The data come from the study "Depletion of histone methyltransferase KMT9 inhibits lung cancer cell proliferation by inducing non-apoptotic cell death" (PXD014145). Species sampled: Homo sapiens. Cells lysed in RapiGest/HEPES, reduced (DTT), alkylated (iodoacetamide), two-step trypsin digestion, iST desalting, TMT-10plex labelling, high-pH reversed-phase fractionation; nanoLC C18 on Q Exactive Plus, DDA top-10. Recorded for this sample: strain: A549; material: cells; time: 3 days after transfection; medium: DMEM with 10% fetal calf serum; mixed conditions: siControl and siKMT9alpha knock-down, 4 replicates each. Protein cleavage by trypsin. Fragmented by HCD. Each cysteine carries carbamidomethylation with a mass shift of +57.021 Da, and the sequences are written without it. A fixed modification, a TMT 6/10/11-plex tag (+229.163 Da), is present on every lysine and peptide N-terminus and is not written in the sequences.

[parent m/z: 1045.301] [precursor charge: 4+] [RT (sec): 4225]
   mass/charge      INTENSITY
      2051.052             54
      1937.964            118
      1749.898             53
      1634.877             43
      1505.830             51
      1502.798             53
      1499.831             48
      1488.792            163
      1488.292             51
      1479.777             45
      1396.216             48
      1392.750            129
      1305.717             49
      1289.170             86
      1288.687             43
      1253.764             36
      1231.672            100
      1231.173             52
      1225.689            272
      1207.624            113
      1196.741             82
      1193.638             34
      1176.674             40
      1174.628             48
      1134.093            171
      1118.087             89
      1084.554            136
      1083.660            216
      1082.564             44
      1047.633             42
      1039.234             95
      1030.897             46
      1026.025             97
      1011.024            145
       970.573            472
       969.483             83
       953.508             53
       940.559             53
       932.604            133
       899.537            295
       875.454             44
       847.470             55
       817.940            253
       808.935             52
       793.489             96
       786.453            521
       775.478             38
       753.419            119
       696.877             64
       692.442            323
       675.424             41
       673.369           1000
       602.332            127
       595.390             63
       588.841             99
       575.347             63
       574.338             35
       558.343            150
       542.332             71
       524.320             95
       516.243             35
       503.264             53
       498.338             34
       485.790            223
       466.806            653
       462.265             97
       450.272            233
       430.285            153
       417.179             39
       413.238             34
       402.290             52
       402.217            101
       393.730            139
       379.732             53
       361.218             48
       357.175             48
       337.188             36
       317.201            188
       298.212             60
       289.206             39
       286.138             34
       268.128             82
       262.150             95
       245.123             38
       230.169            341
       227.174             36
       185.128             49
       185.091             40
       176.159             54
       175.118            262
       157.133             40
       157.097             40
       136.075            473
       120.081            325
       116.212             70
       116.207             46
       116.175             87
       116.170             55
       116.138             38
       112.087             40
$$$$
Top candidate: GDTVAPGAEGLLNLRPDDFVFYVGGYPSTFTPPPLLR, 99%
Modifications: only the fixed ones
Theoretical neutral mass: 4177.1727 Da
Explained intensity: 39%
Backbone bonds with an ion: 17 of 36
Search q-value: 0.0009
From protein: Laminin subunit alpha-5 (LAMA5, O15230)
Organism: Homo sapiens
Measured neutral mass: 4177.175 Da
Order not shown by the fragments: G1-D2, P6-R15, P16-D17, F19-V20, Y22-V23, G24-Y26, P27-T29, P34-L36
Fragment assignments:
| m/z | ion |
|---|---|
| 112.087 | Imm-R-NH3 |
| 120.081 | Imm-F |
| 136.075 | Imm-Y |
| 175.118 | y1 |
| 230.169 | cleaved tag |
| 268.128 | PST-H2O internal |
| 286.138 | PST internal |
| 402.217 | b2 |
| 413.238 | EGLL internal |
| 462.265 | y8-NH3^2 |
| 498.338 | y4 |
| 503.264 | b3 |
| 574.338 | a4 |
| 595.390 | y5 |
| 602.332 | b4 |
| 673.369 | b5 |
| 692.442 | y6 |
| 775.478 | y7-H2O |
| 793.489 | y7 |
| 847.470 | b15^2 |
| 940.559 | y8 |
| 953.508 | b17^2 |
| 1011.024 | b18^2 |
| 1134.093 | b20^2 |
| 1207.624 | b21^2 |
| 1225.689 | y11 |
| 1502.798 | y14 |
| 1937.964 | y36-NH3^2 |